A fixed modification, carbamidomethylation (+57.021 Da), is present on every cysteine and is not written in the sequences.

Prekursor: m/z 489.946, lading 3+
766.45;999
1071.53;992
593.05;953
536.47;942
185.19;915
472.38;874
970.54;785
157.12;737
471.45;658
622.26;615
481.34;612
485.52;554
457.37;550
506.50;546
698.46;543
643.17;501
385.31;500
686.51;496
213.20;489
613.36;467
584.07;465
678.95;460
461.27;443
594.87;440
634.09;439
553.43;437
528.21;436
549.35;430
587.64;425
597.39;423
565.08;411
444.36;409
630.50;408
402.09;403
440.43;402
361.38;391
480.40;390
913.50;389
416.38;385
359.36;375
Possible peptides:
  ALVLTGFGGYDKVK: 0.99
Chemical formula: C69H110N16O19
Share of listed intensity explained: 33%
Bond coverage: 6 of 13
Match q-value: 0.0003
Species: Pogona vitticeps
Observed mass: 1466.816 Da
Fragment ions: 766.45 -> y7, 1071.53 -> y10, 593.05 -> y11++, 536.47 -> y10++, 185.19 -> b2, 970.54 -> y9, 157.12 -> a2, 457.37 -> y8++, 913.50 -> y8

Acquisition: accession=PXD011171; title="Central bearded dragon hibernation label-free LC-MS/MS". Sample organism: Pogona vitticeps. The protease used was trypsin. Run on Orbitrap Fusion Lumos. Fragment masses are of low resolution, good to about 0.5 m/z.